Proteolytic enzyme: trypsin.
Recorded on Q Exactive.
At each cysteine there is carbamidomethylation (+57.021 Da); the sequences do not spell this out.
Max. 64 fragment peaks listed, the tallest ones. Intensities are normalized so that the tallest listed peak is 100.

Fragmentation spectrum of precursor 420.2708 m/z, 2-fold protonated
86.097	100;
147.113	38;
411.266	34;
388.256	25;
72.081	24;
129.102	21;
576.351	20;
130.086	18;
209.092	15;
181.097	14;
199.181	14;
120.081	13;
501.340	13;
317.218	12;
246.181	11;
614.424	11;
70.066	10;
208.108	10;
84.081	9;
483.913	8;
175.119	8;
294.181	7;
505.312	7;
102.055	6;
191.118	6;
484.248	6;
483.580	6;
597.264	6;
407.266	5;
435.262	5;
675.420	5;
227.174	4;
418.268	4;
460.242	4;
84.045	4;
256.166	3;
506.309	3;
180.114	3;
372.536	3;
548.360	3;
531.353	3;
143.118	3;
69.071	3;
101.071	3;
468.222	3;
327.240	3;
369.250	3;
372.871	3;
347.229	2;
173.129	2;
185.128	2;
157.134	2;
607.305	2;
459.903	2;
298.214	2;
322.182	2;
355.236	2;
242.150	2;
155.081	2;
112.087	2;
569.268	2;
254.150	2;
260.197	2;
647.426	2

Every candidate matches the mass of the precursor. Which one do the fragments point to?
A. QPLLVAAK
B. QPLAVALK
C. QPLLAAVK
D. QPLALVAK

Option C: QPLLAAVK.

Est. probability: 99%
Annotation:
* 147.113 = y1
* 246.181 = y2
* 317.218 = y3
* 388.256 = y4
* 501.340 = y5
* 614.424 = y6
* 129.102 = y1-H2O
* 130.086 = y1-NH3
* 208.108 = b2-H2O
* 209.092 = b2-NH3
* 435.262 = b4-NH3
* 505.312 = b5-H2O
* 576.351 = b6-H2O
* 675.420 = b7-H2O
* 101.071 = a1
* 411.266 = precursor-H2O^2
* 157.134 = int LA-CO
* 185.128 = int LA
* 199.181 = int LL-CO
* 227.174 = int LL
* 242.150 = int AAV
* 256.166 = int LAA
* 298.214 = int LLA
* 355.236 = int LAAV
* 369.250 = int LLAA
* 70.066 = immonium P
* 72.081 = immonium V
* 84.045 = immonium Q-NH3
* 84.081 = immonium K-NH3
* 86.097 = immonium L/I